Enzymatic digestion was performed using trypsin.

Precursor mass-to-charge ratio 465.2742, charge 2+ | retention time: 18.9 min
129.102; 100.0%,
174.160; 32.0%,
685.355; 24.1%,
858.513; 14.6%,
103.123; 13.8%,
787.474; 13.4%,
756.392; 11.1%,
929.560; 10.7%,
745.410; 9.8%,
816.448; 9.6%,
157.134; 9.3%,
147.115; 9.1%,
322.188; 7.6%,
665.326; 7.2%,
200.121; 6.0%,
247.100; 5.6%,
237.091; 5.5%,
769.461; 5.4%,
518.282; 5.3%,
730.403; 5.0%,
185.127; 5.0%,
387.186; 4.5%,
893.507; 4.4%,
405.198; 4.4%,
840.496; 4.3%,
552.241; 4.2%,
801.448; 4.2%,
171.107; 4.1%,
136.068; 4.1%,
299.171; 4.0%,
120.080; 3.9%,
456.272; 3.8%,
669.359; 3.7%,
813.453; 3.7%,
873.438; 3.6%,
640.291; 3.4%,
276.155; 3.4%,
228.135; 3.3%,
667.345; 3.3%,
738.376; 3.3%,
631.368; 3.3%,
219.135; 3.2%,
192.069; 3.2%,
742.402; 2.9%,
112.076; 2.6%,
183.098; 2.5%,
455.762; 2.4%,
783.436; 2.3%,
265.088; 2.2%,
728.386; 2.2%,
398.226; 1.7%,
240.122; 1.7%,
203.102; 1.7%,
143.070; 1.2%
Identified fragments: 147.115: y1+ | 276.155: y2+ | 405.198: y3+ | 518.282: y4+ | 745.410: y6+ | 816.448: y7+ | 185.127: b2+ | 783.436: b7+ | 129.102: y1-H2O+ | 387.186: y3-H2O+ | 728.386: y6-NH3+ | 157.134: a2+ | 456.272: p-H2O++
Ranked matches:
  IARAIEEK - 0.99
Modified residues: none
Molecular formula: C40H72N12O13
Precursor error: -0.4 ppm
Intensity explained: 40%
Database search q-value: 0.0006
Precursor neutral mass: 928.534 Da